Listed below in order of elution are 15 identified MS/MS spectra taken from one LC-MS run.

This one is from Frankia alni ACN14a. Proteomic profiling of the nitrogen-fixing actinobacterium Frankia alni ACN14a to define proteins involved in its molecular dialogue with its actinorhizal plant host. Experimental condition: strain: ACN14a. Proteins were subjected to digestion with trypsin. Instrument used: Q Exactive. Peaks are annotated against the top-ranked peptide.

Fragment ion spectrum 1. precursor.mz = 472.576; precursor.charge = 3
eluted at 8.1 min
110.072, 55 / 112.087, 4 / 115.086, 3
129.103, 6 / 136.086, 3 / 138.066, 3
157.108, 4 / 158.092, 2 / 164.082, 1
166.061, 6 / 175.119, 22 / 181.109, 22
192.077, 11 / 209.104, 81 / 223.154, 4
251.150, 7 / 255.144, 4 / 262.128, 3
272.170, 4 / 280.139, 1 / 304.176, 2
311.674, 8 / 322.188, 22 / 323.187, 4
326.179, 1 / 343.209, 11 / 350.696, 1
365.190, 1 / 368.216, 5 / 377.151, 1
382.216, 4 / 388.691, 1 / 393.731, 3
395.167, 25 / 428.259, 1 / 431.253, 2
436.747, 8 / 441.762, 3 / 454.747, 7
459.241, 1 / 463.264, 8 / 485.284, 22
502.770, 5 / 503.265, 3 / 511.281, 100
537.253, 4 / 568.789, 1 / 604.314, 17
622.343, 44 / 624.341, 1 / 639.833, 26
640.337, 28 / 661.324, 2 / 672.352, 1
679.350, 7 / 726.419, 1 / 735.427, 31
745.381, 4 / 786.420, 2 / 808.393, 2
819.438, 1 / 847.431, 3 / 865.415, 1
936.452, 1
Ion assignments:
511.281	y9++
209.104	b2
110.072	immonium H
640.337	y6
639.833	y12++
395.167	b4
175.119	y1
181.109	a2
604.314	y11++
343.209	y3
311.674	y6-H2O++
679.350	int PQRPAE
502.770	y9-NH3++
112.087	immonium R-NH3
157.108	y1-H2O
537.253	b10++
262.128	b3-H2O
158.092	y1-NH3
388.691	b7++
568.789	y10++
377.151	b4-H2O
280.139	b3
326.179	y3-NH3
Leading candidate: HAADPQRPAEPAR [98%]
Calculated mass: 1414.7066 Da; Share of listed intensity explained: 64%; Backbone bonds with an ion: 7 of 12; Order not shown by the fragments: P5-R7, P8-E10, P11-A12

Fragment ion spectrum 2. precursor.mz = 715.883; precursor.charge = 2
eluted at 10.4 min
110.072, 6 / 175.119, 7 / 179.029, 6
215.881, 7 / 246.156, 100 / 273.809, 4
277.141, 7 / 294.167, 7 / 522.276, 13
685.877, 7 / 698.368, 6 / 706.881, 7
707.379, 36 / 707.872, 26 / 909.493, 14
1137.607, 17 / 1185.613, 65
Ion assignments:
246.156	y2
1185.613	b11
1137.607	y11
909.493	y9
522.276	b4
175.119	y1
706.881	precursor-H2O++
277.141	b2-NH3
294.167	b2
110.072	immonium H
Leading candidate: HRVEGVVVHGDAR [90%]
Calculated mass: 1429.7538 Da; Share of listed intensity explained: 73%; Backbone bonds with an ion: 4 of 12; Order not shown by the fragments: H1-R2, V3-E4, G5-D11

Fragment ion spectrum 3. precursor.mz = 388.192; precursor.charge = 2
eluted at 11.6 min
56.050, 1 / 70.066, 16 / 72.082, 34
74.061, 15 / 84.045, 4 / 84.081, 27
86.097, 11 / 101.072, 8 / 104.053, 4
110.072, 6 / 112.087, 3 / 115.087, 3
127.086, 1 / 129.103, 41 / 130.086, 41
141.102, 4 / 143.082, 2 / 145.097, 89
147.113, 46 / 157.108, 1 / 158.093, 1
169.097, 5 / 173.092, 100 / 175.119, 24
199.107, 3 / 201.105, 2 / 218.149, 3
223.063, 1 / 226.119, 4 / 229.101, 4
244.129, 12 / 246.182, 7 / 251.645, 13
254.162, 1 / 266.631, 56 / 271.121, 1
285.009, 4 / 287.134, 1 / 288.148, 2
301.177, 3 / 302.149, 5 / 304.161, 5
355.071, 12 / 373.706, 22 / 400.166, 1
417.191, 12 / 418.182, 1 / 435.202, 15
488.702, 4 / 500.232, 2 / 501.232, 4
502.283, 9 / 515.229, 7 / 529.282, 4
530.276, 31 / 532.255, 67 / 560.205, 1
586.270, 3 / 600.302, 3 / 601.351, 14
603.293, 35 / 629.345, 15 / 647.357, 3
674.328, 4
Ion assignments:
173.092	b2
145.097	a2
532.255	y4
266.631	y4++
603.293	y5
175.119	y1
70.066	immonium P
74.061	a1
435.202	y3
417.191	y3-H2O
244.129	b3
515.229	y4-NH3
304.161	y2
169.097	int AP
302.149	y5++
141.102	int AP-CO
104.053	immonium M
84.045	immonium E-H2O
674.328	y6
229.101	int PM
226.119	b3-H2O
115.087	int AA-CO
112.087	immonium R-NH3
586.270	y5-NH3
143.082	int AA
201.105	int PM-CO
287.134	y2-NH3
157.108	y1-H2O
158.093	y1-NH3
Leading candidate: TAAPMER [99%]
Calculated mass: 774.3694 Da; Share of listed intensity explained: 57%; Backbone bonds with an ion: 6 of 6; Order not shown by the fragments: none

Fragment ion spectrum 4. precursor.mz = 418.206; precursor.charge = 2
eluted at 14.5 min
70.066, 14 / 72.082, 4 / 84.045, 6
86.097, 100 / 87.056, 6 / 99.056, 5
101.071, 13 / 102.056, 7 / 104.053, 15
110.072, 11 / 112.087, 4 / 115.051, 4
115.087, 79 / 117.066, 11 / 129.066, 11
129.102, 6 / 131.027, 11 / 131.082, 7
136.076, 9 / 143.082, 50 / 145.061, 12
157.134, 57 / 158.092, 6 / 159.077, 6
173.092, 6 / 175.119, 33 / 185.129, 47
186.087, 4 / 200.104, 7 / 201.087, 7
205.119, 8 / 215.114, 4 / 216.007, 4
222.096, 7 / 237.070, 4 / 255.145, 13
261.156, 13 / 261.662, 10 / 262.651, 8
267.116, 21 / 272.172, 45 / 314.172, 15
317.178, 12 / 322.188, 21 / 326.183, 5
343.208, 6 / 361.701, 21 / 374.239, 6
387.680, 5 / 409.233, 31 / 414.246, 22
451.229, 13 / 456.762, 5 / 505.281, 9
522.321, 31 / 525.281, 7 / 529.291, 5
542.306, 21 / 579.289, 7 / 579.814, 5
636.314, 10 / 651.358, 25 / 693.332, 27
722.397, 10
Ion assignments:
115.087	a2
143.082	b2
175.119	y1
693.332	y7
322.188	y2
451.229	y3
636.314	y6
200.104	b3
102.056	immonium E
579.289	y5
84.045	immonium E-H2O
158.092	y1-NH3
112.087	immonium R-NH3
186.087	int AGG
Leading candidate: AAGGGAEFR [99%]
Calculated mass: 834.3984 Da; Share of listed intensity explained: 27%; Backbone bonds with an ion: 6 of 8; Order not shown by the fragments: G5-A6
Apparently also in the isolation window: LAEIHPR, 2+, precursor 418.24. Ions: b2 185.129, y2 272.172, b3 314.172, y3 409.233, y5 651.358, y6 722.397

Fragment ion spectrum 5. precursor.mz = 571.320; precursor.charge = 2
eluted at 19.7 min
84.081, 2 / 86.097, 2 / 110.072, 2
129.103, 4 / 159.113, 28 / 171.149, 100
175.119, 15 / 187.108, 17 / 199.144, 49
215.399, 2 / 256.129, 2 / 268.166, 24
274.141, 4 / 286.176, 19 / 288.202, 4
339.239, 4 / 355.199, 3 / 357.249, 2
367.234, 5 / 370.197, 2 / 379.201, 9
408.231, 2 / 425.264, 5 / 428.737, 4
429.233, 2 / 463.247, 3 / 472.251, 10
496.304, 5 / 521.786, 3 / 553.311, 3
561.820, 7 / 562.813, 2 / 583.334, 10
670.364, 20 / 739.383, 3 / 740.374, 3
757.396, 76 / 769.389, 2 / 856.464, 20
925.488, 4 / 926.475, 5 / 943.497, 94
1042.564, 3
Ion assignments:
171.149	a2
943.497	y9
757.396	y7
199.144	b2
159.113	int VS-CO
268.166	b3-H2O
856.464	y8
670.364	y6
286.176	b3
187.108	int VS
175.119	y1
583.334	y5
472.251	y9++
379.201	y7++
496.304	y4
425.264	y3
926.475	y9-NH3
367.234	b4-H2O
428.737	y8++
274.141	int SVS
925.488	y9-H2O
288.202	y2
740.374	y7-NH3
521.786	y10++
463.247	y9-H2O++
1042.564	y10
739.383	y7-H2O
110.072	immonium H
562.813	precursor-NH3++
86.097	immonium L/I
256.129	int SVS-H2O
370.197	y7-H2O++
Leading candidate: VVSVSSSAHLR [99%]
Calculated mass: 1140.6251 Da; Share of listed intensity explained: 95%; Backbone bonds with an ion: 10 of 10; Order not shown by the fragments: none

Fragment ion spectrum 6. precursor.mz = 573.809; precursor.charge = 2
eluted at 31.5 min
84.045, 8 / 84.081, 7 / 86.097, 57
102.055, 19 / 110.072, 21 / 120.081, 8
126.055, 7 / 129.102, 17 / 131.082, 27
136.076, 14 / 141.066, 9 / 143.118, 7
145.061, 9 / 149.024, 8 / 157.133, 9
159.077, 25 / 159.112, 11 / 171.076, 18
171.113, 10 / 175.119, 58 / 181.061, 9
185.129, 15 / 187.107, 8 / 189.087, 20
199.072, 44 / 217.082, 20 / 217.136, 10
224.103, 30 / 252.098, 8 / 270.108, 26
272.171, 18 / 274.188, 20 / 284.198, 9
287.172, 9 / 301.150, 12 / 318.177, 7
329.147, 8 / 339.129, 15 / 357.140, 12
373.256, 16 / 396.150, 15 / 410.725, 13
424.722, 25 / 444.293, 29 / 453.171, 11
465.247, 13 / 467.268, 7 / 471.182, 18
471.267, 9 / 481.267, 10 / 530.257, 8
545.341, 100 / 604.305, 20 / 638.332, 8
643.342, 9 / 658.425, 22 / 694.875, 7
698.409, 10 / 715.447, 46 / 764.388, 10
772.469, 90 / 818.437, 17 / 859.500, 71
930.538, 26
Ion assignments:
545.341	y5
772.469	y8
859.500	y9
175.119	y1
86.097	immonium L/I
715.447	y7
199.072	b2-H2O
444.293	y4
131.082	int SA-CO
930.538	y10
270.108	b3-H2O
159.077	int SA
658.425	y6
217.082	b2
189.087	a2
274.188	y2
102.055	a1
471.182	b6-H2O
373.256	y3
357.140	b4-H2O
171.113	int GI
141.066	int SA-H2O
145.061	int SG
84.045	immonium E-H2O
143.118	int GI-CO
Leading candidate: ESASGGITAVVR [99%]
Calculated mass: 1145.6041 Da; Share of listed intensity explained: 63%; Backbone bonds with an ion: 10 of 11; Order not shown by the fragments: E1-S2

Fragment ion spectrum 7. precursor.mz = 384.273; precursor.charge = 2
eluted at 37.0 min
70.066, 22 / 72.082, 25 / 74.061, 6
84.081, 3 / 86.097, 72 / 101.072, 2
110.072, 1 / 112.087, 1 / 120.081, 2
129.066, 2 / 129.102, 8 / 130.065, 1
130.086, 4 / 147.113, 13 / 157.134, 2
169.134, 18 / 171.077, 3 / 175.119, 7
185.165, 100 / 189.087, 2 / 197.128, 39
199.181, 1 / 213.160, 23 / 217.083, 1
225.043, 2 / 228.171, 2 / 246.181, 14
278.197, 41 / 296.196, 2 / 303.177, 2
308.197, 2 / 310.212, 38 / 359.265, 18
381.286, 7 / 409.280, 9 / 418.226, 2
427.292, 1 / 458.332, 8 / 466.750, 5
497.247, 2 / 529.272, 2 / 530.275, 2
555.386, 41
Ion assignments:
185.165	a2
86.097	immonium L/I
555.386	y5
278.197	y5++
197.128	int VP
310.212	b3
72.082	immonium V
213.160	b2
70.066	immonium P
359.265	y3
169.134	int VP-CO
246.181	y2
147.113	y1
409.280	b4
129.102	y1-H2O
458.332	y4
381.286	a4
130.086	y1-NH3
84.081	immonium K-NH3
228.171	y2-H2O
296.196	int VPV
Leading candidate: LVPVIVK [99%]
Calculated mass: 766.5317 Da; Share of listed intensity explained: 91%; Backbone bonds with an ion: 5 of 6; Order not shown by the fragments: L1-V2

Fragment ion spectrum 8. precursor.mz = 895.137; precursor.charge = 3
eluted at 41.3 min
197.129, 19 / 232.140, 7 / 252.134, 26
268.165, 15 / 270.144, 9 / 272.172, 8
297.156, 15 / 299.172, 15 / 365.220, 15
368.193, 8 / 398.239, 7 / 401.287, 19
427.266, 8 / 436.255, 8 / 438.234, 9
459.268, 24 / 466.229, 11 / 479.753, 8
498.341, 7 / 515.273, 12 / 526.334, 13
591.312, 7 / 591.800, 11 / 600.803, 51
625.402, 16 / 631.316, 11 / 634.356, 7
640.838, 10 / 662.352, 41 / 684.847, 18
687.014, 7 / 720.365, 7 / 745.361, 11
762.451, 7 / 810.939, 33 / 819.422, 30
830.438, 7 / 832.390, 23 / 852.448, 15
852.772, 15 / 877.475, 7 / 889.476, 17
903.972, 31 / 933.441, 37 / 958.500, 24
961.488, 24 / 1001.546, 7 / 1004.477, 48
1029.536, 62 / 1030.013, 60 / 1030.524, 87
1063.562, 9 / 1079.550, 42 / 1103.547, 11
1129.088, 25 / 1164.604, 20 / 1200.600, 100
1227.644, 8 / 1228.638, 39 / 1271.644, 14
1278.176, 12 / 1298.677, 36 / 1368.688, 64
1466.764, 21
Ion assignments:
1030.524	y18++ isotope
1030.013	y18++
1079.550	y19++
1228.638	y23++
810.939	y14++
903.972	y16++
819.422	y23+++
1129.088	y20++
961.488	y17++
1164.604	y21++
401.287	y3
889.476	precursor-NH3+++
625.402	b7
299.172	int VGAA
852.448	y24+++
268.165	b3-NH3
526.334	b6
1278.176	y24++
631.316	b13-NH3++
1063.562	b11
427.266	b5
762.451	b8
498.341	a6
Leading candidate: KVGAAVVHDADSQGYGILTERDILR [90%]
Calculated mass: 2682.4089 Da; Share of listed intensity explained: 40%; Backbone bonds with an ion: 10 of 24; Order not shown by the fragments: G3-A4, A10-D11, S12-D22, I23-R25

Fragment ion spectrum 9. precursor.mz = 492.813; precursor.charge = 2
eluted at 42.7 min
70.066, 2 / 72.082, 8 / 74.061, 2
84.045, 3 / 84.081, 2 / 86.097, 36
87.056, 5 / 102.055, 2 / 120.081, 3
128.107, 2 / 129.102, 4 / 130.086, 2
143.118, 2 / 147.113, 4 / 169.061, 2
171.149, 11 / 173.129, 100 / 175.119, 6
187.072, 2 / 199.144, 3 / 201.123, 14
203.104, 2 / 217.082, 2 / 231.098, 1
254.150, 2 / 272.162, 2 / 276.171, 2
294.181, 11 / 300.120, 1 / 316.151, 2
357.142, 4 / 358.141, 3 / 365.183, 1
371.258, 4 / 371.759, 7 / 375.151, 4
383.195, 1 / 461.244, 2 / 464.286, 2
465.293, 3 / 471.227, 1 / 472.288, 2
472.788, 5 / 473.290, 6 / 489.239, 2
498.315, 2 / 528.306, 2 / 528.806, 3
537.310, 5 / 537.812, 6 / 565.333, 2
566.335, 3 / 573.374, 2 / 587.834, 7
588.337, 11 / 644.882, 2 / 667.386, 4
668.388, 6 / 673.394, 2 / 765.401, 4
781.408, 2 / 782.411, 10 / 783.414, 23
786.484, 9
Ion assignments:
86.097	immonium L/I
171.149	a2
786.484	y8
72.082	immonium V
175.119	y1
199.144	b2
74.061	immonium T
573.374	y5
Leading candidate: VVGGVLTLAR [90%]
Calculated mass: 983.6128 Da; Share of listed intensity explained: 20%; Backbone bonds with an ion: 3 of 9; Order not shown by the fragments: G3-V5, L6-A9
Apparently also in the isolation window: SLDTTGIFK, 2+, precursor 491.27. Ions: y1 147.113, b2 201.123, y2 294.181, b3 316.151, y4 464.286, y5 565.333, y7 781.408

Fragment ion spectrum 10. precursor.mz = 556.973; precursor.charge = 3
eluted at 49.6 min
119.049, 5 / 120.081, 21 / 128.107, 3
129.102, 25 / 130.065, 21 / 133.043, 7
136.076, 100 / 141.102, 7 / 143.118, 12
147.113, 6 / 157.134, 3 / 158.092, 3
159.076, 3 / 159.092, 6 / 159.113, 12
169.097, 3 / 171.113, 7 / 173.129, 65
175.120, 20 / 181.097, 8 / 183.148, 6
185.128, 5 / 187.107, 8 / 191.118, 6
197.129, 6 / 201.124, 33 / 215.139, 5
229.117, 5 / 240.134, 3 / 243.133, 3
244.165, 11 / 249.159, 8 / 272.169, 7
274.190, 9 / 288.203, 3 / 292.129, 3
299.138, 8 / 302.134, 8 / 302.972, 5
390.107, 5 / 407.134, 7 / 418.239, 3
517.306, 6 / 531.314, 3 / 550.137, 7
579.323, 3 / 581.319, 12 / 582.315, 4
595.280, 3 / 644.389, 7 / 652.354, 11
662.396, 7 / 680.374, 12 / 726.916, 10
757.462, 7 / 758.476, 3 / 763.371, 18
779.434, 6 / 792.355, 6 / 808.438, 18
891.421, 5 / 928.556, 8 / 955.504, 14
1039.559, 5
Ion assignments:
173.129	a2
201.124	b2
120.081	immonium F
175.120	y1
808.438	y8
955.504	y9
581.319	y5
652.354	y6
302.134	int SVD
158.092	y1-NH3
Leading candidate: TVVSVDLFGVAPHTAR [90%]
Calculated mass: 1667.8995 Da; Share of listed intensity explained: 31%; Backbone bonds with an ion: 6 of 15; Order not shown by the fragments: T1-V2, V3-L7, G9-V10, P12-A15

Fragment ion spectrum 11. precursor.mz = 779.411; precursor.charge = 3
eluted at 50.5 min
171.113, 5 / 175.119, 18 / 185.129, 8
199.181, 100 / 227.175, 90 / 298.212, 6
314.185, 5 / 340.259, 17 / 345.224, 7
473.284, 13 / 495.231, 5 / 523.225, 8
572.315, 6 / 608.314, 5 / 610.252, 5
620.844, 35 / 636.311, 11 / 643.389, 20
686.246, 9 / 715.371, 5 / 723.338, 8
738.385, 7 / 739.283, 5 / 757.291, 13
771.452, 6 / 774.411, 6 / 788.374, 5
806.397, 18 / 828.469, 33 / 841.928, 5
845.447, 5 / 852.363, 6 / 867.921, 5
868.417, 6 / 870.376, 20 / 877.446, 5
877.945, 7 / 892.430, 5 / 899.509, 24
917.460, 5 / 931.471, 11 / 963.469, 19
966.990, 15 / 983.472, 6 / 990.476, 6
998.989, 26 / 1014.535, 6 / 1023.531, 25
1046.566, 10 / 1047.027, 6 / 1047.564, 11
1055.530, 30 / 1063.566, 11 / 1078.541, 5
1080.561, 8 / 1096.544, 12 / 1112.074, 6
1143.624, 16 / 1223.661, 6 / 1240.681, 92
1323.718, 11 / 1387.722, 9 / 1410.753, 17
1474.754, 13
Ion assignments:
199.181	a2
1240.681	y13
227.175	b2
620.844	y13++
828.469	y9
1055.530	y22++
998.989	y21++
1023.531	y22-CH4SO++
899.509	y10
643.389	y7
963.469	y20++
175.119	y1
806.397	y16++
1410.753	y15-CH4SO
340.259	b3
1143.624	y12
966.990	y21-CH4SO++
1474.754	y15
473.284	y5
1096.544	b11
1047.564	y11 isotope
931.471	y20-CH4SO++
1323.718	y14-CH4SO
1046.566	y11
1387.722	y14
185.129	int LA
345.224	y3
877.945	y18++ isotope
298.212	int LLA
771.452	y8
1047.027	y22-NH3++
1223.661	y13-NH3
774.411	y16-CH4SO++
990.476	y21-NH3++
572.315	y12++
1112.074	y23++
877.446	y18++
171.113	int GL
841.928	y17++
1078.541	b11-H2O
845.447	y18-CH4SO++
Leading candidate: ILLAGDAAHSM[Oxidation]PPFAGQGLGAGLR [99%]
Calculated mass: 2335.2107 Da; Share of listed intensity explained: 82%; Backbone bonds with an ion: 19 of 23; Order not shown by the fragments: G5-D6, G18-L19, G20-A21, G22-L23

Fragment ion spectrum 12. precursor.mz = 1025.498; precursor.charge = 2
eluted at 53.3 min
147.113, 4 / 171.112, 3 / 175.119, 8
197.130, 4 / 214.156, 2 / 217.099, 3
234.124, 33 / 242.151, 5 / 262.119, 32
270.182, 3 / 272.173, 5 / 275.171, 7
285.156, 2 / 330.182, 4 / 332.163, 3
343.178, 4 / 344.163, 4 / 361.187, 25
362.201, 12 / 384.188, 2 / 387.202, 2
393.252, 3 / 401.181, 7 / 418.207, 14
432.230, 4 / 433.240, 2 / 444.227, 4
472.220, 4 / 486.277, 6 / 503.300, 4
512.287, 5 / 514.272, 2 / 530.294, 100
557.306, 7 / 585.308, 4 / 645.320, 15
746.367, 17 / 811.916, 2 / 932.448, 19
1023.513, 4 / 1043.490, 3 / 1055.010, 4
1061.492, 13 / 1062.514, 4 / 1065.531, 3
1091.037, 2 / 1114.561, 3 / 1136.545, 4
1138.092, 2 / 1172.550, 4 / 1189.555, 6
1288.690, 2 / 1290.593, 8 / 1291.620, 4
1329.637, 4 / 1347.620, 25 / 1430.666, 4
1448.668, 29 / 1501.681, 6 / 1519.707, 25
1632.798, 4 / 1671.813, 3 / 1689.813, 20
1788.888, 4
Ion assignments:
530.294	y6
234.124	a2
262.119	b2
1448.668	y14
1519.707	y15
1347.620	y13
361.187	b3
1689.813	y17
932.448	y9
746.367	y8
645.320	y7
418.207	b4
1061.492	y10
362.201	y4
1290.593	y12
275.171	y3
401.181	b4-NH3
1189.555	y11
1501.681	y15-H2O
242.151	int GLA
512.287	y6-H2O
147.113	y1
585.308	b6-NH3
343.178	b3-H2O
1430.666	y14-H2O
344.163	b3-NH3
1632.798	y16
1788.888	y18
270.182	int VGL
1671.813	y17-H2O
1043.490	y10-H2O
171.112	int GL
514.272	b5-NH3
384.188	int PASGA
433.240	y5
Leading candidate: NFVGLATGTQEWTDPASGAK [99%]
Calculated mass: 2048.9803 Da; Share of listed intensity explained: 81%; Backbone bonds with an ion: 17 of 19; Order not shown by the fragments: N1-F2, G18-A19

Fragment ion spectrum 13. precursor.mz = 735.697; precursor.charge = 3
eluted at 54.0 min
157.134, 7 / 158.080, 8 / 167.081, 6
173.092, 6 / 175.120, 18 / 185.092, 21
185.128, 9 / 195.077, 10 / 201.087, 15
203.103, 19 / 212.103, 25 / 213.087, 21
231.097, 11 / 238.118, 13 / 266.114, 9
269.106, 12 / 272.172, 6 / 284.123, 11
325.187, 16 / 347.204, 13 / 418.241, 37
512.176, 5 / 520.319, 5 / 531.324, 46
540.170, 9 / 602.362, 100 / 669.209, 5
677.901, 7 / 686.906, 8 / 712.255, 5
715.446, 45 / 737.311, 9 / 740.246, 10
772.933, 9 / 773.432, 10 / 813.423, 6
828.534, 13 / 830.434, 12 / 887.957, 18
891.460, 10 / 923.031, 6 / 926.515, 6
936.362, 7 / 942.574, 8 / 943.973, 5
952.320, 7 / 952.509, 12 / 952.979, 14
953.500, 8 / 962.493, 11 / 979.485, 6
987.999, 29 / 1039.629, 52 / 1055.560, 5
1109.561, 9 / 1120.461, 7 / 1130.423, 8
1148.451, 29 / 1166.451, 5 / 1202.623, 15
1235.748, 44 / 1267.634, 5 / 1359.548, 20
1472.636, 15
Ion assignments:
602.362	y6
1039.629	y10
531.324	y5
715.446	y7
1235.748	y12
418.241	y4
1148.451	b11-H2O
987.999	y19++
212.103	int PN
213.087	b2-H2O
1359.548	b13-H2O
203.103	a2
175.120	y1
887.957	y17++
325.187	int PNL
201.087	int AE
1472.636	b14-H2O
347.204	y3
828.534	y8
284.123	b3-H2O
231.097	b2
773.432	y15++ isotope
185.128	int LA
772.933	y15++
737.311	b14-NH3++
942.574	y9
686.906	y13++
157.134	int LA-CO
952.320	b9-H2O
677.901	y13-H2O++
173.092	int TA
979.485	y19-NH3++
943.973	y18-NH3++
520.319	y10++
1166.451	b11
Leading candidate: ETAEDDGDHPVPNLLALAATR [99%]
Calculated mass: 2204.0709 Da; Share of listed intensity explained: 73%; Backbone bonds with an ion: 14 of 20; Order not shown by the fragments: E1-T2, A3-E4, G7-D8, P10-V11, A19-T20
Apparently also in the isolation window: TTGTFAYDDLLPR, 2+, precursor 735.37. Ions: y2 272.172, y7 891.460, y8 962.493, y9 1109.561, y11 1267.634

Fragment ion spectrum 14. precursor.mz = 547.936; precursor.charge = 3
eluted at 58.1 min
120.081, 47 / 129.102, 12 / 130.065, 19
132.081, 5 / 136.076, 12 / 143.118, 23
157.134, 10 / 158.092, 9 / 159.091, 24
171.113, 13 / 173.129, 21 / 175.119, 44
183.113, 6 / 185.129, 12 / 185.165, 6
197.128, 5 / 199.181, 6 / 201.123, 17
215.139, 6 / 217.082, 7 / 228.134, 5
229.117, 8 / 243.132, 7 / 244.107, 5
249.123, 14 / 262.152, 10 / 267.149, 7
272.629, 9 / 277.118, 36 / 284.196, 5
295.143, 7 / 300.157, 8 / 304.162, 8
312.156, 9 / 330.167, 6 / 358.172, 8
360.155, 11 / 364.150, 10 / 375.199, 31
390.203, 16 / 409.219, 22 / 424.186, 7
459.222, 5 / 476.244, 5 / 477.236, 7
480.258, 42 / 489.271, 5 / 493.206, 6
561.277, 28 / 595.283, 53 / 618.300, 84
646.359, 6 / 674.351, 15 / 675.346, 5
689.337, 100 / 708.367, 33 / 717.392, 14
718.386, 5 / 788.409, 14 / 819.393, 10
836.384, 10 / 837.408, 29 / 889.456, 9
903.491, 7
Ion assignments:
689.337	y6
618.300	y5
120.081	immonium F
175.119	y1
277.118	int EF
375.199	y3
561.277	y4
159.091	immonium W
143.118	int VA-CO
173.129	a2
201.123	b2
788.409	y7
249.123	int EF-CO
171.113	int VA
836.384	b7-H2O
364.150	int SEF
889.456	y8
312.156	b3-H2O
158.092	y1-NH3
272.629	y4-NH3++
304.162	y2
358.172	y3-NH3
477.236	b4
217.082	int SE
267.149	int FF-CO
295.143	int FF
424.186	int EFF
183.113	b2-H2O
330.167	b3
459.222	b4-H2O
228.134	int VAG
244.107	int GW
Leading candidate: LSEFFETVAGWAER [99%]
Calculated mass: 1640.7835 Da; Share of listed intensity explained: 60%; Backbone bonds with an ion: 11 of 13; Order not shown by the fragments: L1-S2, F5-E6

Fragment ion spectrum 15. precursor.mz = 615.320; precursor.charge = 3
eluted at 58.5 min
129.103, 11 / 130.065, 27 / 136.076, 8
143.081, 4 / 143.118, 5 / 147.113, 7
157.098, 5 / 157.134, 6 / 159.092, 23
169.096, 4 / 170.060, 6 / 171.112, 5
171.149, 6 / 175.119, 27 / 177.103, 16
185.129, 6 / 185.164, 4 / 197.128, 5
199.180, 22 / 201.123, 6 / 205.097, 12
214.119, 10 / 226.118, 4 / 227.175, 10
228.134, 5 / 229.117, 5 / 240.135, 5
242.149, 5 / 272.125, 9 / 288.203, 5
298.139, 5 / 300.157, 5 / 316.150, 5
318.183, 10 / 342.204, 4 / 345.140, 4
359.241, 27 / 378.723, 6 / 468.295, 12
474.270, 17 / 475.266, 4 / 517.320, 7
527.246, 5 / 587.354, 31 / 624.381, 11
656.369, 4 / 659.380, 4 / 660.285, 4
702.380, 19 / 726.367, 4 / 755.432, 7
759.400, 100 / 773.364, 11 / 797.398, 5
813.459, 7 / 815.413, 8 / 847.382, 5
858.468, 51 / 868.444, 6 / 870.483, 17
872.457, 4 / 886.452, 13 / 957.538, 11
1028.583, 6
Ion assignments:
159.092	immonium W
870.483	y9
177.103	a2
205.097	b2
129.103	y1-H2O
318.183	b3
813.459	y8
517.320	y4
147.113	y1
378.723	y7++
659.380	y6
Leading candidate: GFLAGVDAGWGGPAAWAIK [90%]
Calculated mass: 1842.9417 Da; Share of listed intensity explained: 17%; Backbone bonds with an ion: 8 of 18; Order not shown by the fragments: G1-F2, A4-W10, W16-I18